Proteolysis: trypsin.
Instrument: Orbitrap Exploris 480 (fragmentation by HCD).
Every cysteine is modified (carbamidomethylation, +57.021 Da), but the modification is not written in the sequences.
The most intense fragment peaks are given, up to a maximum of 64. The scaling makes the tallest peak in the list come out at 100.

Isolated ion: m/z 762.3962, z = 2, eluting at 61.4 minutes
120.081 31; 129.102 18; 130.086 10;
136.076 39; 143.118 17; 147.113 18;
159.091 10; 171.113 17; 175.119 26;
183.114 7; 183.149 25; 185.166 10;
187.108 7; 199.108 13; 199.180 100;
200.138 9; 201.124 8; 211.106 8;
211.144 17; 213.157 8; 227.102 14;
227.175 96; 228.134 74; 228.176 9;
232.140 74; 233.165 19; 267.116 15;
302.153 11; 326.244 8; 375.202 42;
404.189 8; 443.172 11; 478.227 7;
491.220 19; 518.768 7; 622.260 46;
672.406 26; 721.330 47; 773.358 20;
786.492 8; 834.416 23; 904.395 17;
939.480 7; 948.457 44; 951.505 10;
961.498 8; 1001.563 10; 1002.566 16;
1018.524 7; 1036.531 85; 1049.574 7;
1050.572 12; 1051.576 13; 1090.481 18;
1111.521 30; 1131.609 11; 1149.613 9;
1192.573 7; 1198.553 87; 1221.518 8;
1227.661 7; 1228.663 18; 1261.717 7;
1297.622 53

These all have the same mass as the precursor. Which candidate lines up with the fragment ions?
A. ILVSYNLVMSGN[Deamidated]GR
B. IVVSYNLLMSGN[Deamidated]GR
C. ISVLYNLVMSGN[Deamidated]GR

A
Looking at matched b and y ions, we get 13 for A, 6 for B and 10 for C.

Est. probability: 0.99
Identified fragments: 136.076 Y immonium; 175.119 y1; 187.108 int VS; 199.180 a2; 200.138 int NL-CO; 227.175 b2; 228.134 int NL; 232.140 y2; 326.244 b3; 404.189 y4; 478.227 int SYNL; 491.220 y5; 622.260 y6; 721.330 y7; 834.416 y8; 948.457 y9; 1111.521 y10; 1198.553 y11; 1297.622 y12